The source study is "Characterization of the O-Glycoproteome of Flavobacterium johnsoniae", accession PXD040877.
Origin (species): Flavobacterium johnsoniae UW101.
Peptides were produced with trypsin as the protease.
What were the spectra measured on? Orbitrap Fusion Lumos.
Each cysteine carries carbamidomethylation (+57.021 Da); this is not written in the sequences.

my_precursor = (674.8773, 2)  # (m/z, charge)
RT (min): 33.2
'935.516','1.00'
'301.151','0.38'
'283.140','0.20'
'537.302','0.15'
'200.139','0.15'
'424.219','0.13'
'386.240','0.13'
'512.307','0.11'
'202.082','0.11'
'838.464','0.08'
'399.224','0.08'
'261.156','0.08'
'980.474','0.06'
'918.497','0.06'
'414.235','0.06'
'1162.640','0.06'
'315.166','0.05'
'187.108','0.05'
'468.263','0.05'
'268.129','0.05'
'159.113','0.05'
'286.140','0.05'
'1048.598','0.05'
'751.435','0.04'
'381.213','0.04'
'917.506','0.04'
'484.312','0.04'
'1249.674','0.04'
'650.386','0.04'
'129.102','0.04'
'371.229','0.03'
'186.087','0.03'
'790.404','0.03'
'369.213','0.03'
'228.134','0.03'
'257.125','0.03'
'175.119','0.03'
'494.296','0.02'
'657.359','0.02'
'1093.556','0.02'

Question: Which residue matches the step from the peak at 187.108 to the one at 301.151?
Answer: The gap is 114.043, which matches asparagine (N), residue mass 114.043.

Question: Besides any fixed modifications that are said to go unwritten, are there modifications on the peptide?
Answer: No, none.

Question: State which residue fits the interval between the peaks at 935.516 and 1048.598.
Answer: The match is leucine or isoleucine (L/I): gap 113.082, residue mass 113.084.

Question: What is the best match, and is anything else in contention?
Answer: VSNLPSTILYNK
Conf.: 99%

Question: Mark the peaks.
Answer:
* 261.156 = y(2)
* 424.219 = y(3)
* 537.302 = y(4)
* 650.386 = y(5)
* 751.435 = y(6)
* 838.464 = y(7)
* 935.516 = y(8)
* 468.263 = y(8)^2
* 1048.598 = y(9)
* 1162.640 = y(10)
* 1249.674 = y(11)
* 187.108 = b(2)
* 301.151 = b(3)
* 414.235 = b(4)
* 129.102 = y(1)-H2O
* 917.506 = y(8)-H2O
* 918.497 = y(8)-NH3
* 283.140 = b(3)-H2O
* 159.113 = a(2)
* 386.240 = a(4)
* 200.139 = internal-NL-CO
* 202.082 = internal-SN
* 228.134 = internal-NL
* 268.129 = internal-PST-H2O
* 286.140 = internal-PST
* 315.166 = internal-SNL
* 399.224 = internal-LPST
* 512.307 = internal-PSTIL

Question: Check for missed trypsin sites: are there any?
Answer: Count: 0.

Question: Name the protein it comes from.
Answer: Leucine-rich repeat-containing protein, typical subtype (Fjoh_3247, A5FEV4), residues 1220 to 1231.